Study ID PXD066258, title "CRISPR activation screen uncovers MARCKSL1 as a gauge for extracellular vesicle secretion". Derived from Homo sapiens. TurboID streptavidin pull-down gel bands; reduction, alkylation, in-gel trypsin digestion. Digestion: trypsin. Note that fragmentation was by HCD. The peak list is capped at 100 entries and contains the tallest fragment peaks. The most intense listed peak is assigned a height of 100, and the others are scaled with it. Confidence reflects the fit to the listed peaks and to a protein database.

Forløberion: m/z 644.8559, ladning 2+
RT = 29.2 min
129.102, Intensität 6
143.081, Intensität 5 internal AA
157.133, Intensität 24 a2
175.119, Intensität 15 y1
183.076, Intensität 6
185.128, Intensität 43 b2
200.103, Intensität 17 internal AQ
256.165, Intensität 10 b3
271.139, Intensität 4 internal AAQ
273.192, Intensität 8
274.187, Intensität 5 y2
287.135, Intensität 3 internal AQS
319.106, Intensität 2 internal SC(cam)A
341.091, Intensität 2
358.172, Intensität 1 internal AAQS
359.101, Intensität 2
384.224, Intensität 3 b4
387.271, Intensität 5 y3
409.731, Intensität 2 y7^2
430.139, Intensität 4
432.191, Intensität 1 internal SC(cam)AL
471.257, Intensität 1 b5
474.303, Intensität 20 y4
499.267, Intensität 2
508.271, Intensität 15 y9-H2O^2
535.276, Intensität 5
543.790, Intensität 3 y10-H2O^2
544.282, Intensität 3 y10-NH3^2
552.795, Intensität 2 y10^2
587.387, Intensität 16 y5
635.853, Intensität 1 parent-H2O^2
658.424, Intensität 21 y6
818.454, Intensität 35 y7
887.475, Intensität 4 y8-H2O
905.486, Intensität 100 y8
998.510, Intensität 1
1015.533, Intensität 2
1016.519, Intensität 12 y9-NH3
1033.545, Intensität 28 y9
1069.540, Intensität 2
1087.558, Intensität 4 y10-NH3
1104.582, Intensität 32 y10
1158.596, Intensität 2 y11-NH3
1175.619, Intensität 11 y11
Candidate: LAAQSC(cam)ALSLVR
P(correct): 0.99
Calculated mass: 1287.6969 Da
Share of listed intensity explained: 92%
Bonds covered: 11 of 11
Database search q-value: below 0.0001
Source protein: ATP-dependent RNA helicase A (DHX9, Q08211)
Protein positions: 237-248
Protein's organism: Homo sapiens